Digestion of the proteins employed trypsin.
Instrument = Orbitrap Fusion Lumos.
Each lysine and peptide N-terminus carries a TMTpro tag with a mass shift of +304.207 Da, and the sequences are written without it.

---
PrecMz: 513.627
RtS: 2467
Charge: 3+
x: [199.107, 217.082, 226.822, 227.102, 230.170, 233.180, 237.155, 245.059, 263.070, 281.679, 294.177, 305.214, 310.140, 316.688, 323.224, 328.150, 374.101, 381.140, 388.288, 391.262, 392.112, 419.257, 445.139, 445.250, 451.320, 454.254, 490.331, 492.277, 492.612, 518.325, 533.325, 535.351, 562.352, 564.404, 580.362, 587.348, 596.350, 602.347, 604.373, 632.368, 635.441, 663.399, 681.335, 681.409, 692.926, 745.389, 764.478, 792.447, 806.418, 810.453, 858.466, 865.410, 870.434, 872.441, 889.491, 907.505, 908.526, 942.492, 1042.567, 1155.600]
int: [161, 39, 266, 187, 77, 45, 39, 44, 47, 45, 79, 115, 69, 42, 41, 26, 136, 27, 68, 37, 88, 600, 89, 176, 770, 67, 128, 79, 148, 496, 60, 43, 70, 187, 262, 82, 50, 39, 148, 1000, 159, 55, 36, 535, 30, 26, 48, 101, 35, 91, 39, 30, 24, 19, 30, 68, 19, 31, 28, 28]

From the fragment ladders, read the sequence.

The precursor m/z of 513.627 at charge 3+ translates to a neutral mass of 1537.859 Da.

The y series is read from the C-terminus and starts from water plus a proton (19.018):
y1 451.320: +432.302 = K(+304.21)
y2 580.362: +129.042 = E
y3 681.409: +101.047 = T
y4 810.453: +129.044 = E
y5 907.505: +97.052 = P
Whole peptide (MH+) minus the last y ion: 631.36 = unidentified residues

b ladder from the N-terminus, baseline proton = 1.007:
b1 419.257: +418.250 = N with the terminal +304.21
b2 518.325: +99.068 = V
b3 632.368: +114.043 = N
b5 858.466: +226.098 = perhaps E + P (order unknown)
Beyond the last b ion, up to the whole peptide (MH+, less water): 662.39 = unidentified residues

The peptide NVNPETEK is the match, with a theoretical mass of 1537.860 Da.

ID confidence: 0.99
Peak assignments: y(1) = 451.320; y(2) = 580.362; y(3) = 681.409; y(4) = 810.453; y(5) = 907.505; y(5)++ = 454.254; b(1) = 419.257; b(2) = 518.325; b(3) = 632.368; b(5) = 858.466; y(2)-H2O = 562.352; y(2)-H2O++ = 281.679; y(3)-H2O = 663.399; y(4)-H2O = 792.447; y(5)-H2O = 889.491; y(5)-H2O++ = 445.250; b(6)-NH3 = 942.492; a(1) = 391.262; a(2) = 490.331; a(3) = 604.373; int(PE-CO) = 199.107; int(PE) = 227.102; int(PET-H2O) = 310.140; int(PET) = 328.150; whole tag = 305.214